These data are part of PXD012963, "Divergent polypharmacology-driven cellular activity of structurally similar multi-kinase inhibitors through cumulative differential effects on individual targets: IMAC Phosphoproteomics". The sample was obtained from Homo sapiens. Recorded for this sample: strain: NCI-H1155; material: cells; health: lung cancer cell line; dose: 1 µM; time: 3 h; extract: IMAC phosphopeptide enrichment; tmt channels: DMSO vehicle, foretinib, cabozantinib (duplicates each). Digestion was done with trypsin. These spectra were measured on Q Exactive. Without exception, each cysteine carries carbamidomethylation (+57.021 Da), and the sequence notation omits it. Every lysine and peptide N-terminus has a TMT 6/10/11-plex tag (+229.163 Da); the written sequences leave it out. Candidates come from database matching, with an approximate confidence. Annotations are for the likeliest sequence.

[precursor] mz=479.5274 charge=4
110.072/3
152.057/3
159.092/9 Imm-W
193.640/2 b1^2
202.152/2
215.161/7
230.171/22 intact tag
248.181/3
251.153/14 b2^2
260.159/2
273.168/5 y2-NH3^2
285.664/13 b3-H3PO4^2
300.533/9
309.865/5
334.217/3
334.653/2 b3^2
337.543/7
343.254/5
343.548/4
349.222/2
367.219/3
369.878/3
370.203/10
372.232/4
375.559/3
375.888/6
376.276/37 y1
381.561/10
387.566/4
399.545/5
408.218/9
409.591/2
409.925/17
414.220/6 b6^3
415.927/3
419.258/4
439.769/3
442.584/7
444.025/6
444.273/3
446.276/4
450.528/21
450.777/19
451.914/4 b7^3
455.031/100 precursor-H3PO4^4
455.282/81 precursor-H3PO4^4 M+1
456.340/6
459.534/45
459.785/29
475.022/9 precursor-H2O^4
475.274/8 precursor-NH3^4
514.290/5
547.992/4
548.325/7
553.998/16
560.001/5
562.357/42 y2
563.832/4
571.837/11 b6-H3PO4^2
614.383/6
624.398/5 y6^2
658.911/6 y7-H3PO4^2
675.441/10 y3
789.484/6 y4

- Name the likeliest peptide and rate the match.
  #1 RDS(ph)KTNIWK: 98%

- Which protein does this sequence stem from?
  Protein FAM171B (FAM171B, Q6P995), residues 807 to 815.